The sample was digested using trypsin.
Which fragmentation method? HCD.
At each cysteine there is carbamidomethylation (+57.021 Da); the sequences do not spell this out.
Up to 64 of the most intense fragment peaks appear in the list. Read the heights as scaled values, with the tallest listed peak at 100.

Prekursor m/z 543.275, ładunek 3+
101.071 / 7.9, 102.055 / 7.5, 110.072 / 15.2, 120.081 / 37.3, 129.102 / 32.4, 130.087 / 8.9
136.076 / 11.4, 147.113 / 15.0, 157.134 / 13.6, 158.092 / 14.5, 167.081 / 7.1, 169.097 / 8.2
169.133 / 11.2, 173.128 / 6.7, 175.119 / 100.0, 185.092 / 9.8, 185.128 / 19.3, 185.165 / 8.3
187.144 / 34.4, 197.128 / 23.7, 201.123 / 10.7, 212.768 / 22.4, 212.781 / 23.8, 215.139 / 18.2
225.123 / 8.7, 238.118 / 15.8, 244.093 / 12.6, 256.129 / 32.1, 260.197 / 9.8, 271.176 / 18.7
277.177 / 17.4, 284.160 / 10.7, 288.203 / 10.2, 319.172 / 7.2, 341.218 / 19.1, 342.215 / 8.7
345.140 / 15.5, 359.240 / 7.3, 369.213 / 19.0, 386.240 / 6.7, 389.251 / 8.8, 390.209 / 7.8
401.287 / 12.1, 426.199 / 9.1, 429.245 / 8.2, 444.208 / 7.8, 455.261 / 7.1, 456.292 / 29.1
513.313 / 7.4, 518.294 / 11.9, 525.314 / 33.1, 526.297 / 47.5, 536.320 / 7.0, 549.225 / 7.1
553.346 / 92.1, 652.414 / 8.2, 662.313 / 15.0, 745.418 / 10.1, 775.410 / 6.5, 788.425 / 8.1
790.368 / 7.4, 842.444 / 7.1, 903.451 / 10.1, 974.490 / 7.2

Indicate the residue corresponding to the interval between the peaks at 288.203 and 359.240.
The residue matching the gap of 71.037 is alanine (A), residue mass 71.037.

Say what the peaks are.
y1 at 175.119 | y5 at 553.346 | a2 at 187.144 | y4 at 456.292 | b2-H2O at 197.128 | int(ATVP) at 369.213 | y2-NH3 at 271.176 | b2 at 215.139 | y5++ at 277.177 | y1-NH3 at 158.092 | y2 at 288.203 | y3-NH3 at 342.215 | y6 at 652.414 | imm E at 102.055 | y3 at 359.240 | y5-NH3 at 536.320

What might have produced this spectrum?
TLNEADCATVPPAIR, probability 99%